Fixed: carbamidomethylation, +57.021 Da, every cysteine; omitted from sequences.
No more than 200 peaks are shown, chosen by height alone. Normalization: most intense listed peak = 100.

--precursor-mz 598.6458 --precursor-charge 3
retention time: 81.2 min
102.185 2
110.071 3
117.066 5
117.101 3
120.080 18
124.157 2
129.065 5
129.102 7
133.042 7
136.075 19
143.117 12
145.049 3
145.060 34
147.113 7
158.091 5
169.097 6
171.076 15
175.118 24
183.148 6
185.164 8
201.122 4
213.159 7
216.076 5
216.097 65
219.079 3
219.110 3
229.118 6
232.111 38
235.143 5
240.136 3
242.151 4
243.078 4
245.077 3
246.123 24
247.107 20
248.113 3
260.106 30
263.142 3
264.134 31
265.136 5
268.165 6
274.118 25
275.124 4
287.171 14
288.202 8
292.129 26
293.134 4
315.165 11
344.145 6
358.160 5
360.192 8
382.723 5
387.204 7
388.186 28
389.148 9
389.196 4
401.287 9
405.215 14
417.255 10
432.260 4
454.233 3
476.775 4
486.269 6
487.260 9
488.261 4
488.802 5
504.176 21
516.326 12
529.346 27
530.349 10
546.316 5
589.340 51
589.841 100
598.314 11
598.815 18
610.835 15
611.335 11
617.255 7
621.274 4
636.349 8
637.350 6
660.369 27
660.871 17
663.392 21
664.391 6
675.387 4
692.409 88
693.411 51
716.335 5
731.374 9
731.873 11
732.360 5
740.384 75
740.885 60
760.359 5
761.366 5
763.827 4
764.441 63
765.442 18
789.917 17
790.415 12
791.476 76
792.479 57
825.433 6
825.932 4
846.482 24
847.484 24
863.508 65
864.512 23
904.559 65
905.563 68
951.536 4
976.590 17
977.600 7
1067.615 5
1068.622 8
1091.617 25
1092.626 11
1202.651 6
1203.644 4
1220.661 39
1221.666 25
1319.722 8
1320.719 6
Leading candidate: SGAVCVEDIVTFVNKR
Assignment confidence: 99%
Molecular formula: C77H128N22O25S
Calculated monoisotopic mass: 1792.9142 Da
Precursor mass error: +0.8 ppm
Explained intensity: 44%
From protein: Transmembrane protein (TGME49_246580, A0A125YJ87)
Observed mass: 1792.916 Da
Residues the ladder does not order: S1-G2, N14-K15
Fragment ions: 117.066 a2, 120.080 imm(F), 133.042 imm(C(cam)), 145.060 b2, 158.091 y1-NH3, 175.118 y1, 216.097 b3, 287.171 a4, 315.165 b4, 344.145 int VED, 358.160 int EDI, 382.723 y6 2+, 389.148 int CVE, 417.255 y3, 432.260 y7 2+, 488.802 y8 2+, 504.176 int CVED, 516.326 y4, 546.316 y9 2+, 610.835 y10 2+, 611.335 y10 2+ isotope, 660.369 y11 2+, 660.871 y11 2+ isotope, 663.392 y5, 664.391 y5 isotope, 731.374 y12-H2O 2+, 731.873 y12-NH3 2+, 740.384 y12 2+, 740.885 y12 2+ isotope, 764.441 y6, 765.442 y6 isotope, 789.917 y13 2+, 790.415 y13 2+ isotope, 825.433 y14 2+, 825.932 y14 2+ isotope, 846.482 y7-NH3, 847.484 y7-NH3 isotope, 863.508 y7, 864.512 y7 isotope, 976.590 y8, 977.600 y8 isotope, 1091.617 y9, 1092.626 y9 isotope, 1202.651 y10-H2O, 1203.644 y10-H2O isotope, 1220.661 y10, 1221.666 y10 isotope, 1319.722 y11, 1320.719 y11 isotope
Probably mixed in: QYIVYQLLR/2 at m/z 598.34, with 288.202 y2, 292.129 b2, 401.287 y3, 405.215 b3, 529.346 y4, 692.409 y5, 791.476 y6, 904.559 y7

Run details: Source species: Toxoplasma gondii ME49. Sample details: strain: ME49; extract: in-gel tryptic digest. Digestion was done with trypsin. Measurements were performed with Orbitrap Eclipse as the instrument.